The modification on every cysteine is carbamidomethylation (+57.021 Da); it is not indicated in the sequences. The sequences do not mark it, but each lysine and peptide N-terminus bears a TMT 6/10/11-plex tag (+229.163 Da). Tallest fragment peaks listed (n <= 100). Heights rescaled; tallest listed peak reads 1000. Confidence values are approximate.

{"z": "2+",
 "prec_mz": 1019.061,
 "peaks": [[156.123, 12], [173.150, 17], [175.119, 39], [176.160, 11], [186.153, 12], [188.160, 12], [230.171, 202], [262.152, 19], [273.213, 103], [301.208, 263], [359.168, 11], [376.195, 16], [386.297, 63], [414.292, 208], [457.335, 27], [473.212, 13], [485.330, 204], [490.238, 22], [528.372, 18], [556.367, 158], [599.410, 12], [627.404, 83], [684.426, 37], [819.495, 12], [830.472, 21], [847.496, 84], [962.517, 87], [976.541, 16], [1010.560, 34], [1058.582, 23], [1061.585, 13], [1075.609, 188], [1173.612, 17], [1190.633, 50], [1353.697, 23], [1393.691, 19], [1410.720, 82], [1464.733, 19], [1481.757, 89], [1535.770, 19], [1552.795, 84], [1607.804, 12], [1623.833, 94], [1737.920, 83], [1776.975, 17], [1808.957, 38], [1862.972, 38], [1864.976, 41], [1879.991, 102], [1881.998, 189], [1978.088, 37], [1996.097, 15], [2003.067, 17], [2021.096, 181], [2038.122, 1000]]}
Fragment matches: 175.119 is y1, 230.171 is cleaved tag, 262.152 is y2, 273.213 is a1, 301.208 is b1, 359.168 is y3-NH3, 376.195 is y3, 386.297 is a2, 414.292 is b2, 457.335 is a3, 473.212 is y4-NH3, 485.330 is b3, 490.238 is y4, 528.372 is a4, 556.367 is b4, 599.410 is a5, 627.404 is b5, 684.426 is b6, 819.495 is a7, 830.472 is y5-NH3, 847.496 is b7, 962.517 is b8, 976.541 is y6, 1058.582 is y7-NH3, 1061.585 is b9, 1075.609 is y7, 1173.612 is y8-NH3, 1190.633 is b10, 1353.697 is y9, 1393.691 is y10-NH3, 1410.720 is y10, 1464.733 is y11-NH3, 1481.757 is y11, 1535.770 is y12-NH3, 1552.795 is y12, 1623.833 is y13
Match: ALAAAGYDVEKNNSR [99%]
PTMs: only the fixed ones
Chemical formula: C82[13C]8H147N23[15N]2O28
Observed mass: 2036.107 Da
Stretches of unproven order: none

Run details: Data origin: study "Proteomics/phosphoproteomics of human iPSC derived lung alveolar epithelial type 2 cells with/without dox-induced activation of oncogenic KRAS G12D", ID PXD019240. The sample derives from Homo sapiens. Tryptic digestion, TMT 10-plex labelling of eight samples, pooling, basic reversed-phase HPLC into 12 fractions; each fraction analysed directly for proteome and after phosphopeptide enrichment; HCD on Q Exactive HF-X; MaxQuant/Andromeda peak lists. Experimental condition: strain: iPSC line with NKX2-1 GFP and SFTPC tdTomato reporters; material: iPSC-derived alveolar epithelial type 2 cells; genotype: doxycycline-inducible KRAS G12D in AAVS1; extract: whole proteome; tmt mix: doxycycline vs vehicle. For digestion, trypsin was used. Mass spectrometer: Q Exactive HF-X. These are deconvoluted peaks, so an ion of higher charge, the precursor included, can appear at its 1+ m/z.